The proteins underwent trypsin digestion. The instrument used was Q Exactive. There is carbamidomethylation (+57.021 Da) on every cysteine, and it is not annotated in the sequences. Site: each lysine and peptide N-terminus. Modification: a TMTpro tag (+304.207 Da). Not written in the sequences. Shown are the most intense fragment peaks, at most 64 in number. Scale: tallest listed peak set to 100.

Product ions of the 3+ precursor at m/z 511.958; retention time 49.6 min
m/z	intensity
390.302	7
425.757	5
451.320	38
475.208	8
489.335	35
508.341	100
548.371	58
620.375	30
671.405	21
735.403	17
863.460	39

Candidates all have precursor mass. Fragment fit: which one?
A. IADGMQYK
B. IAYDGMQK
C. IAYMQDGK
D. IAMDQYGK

The answer is D, IAMDQYGK. Series b and y, matched ions: 2 for A, 2 for B, 3 for C and 7 for D.

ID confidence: very high, 99%
Ion assignments: a1 = 390.302, y1 = 451.320, b2 = 489.335, y2 = 508.341, b3 = 620.375, y3 = 671.405, b4 = 735.403, b5 = 863.460